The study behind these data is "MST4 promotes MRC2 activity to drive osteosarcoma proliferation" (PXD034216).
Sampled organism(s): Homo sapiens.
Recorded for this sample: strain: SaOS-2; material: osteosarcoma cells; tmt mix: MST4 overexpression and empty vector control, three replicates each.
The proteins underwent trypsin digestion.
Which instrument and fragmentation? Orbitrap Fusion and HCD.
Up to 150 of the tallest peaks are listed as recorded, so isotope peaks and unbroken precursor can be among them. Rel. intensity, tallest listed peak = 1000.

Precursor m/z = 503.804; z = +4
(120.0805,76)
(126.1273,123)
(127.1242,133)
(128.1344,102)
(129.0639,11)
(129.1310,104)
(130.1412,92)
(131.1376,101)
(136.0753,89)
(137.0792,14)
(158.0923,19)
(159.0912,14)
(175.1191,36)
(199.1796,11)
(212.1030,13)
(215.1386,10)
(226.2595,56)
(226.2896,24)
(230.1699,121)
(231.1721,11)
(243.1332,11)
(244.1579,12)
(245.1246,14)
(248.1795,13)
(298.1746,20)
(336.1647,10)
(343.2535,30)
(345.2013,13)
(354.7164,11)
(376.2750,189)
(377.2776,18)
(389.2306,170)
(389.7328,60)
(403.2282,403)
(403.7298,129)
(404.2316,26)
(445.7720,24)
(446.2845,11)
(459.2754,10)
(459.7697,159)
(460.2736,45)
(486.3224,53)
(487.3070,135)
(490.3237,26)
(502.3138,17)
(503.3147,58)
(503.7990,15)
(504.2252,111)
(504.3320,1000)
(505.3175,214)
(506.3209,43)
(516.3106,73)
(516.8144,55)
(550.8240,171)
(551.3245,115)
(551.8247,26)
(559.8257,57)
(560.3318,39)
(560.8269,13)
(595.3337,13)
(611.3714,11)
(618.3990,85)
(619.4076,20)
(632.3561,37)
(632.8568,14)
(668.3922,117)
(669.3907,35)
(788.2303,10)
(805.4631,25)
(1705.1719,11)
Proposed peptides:
- (+229.16)-GAPVGGHILSYLLEK(+229.16) 99%
Modifications: a TMT 6/10/11-plex tag on the N-terminus and a TMT 6/10/11-plex tag on K15 | Chemical formula: C88[13C]8H156N20[15N]2O24 | Matched intensity: 56% | Bond coverage: 8 of 14 | Protein match: Unconventional myosin-Ic (MYO1C, O00159) | Protein's organism: Homo sapiens
Peak assignments: 126.1273 reporter, 127.1242 reporter, 128.1344 reporter, 129.1310 reporter, 130.1412 reporter, 131.1376 reporter, 136.0753 Y immonium, 137.0792 Y immonium isotope, 215.1386 int(LE-CO), 230.1699 whole tag, 231.1721 whole tag isotope, 243.1332 int(LE), 244.1579 y2-H2O++, 376.2750 y1+, 377.2776 y1+ isotope, 403.2282 b7++, 403.7298 b7++ isotope, 404.2316 b7++ 2nd isotope, 459.7697 b8++, 460.2736 b8++ isotope, 487.3070 y2-H2O+, 503.7990 parent++++, 516.3106 b9++, 516.8144 b9++ isotope, 550.8240 b10-H2O++, 551.3245 b10-H2O++ isotope, 551.8247 b10-H2O++ 2nd isotope, 559.8257 b10++, 560.3318 b10++ isotope, 611.3714 b5+, 618.3990 y3+, 619.4076 y3+ isotope, 632.3561 b11-H2O++, 632.8568 b11-H2O++ isotope, 668.3922 b6+, 669.3907 b6+ isotope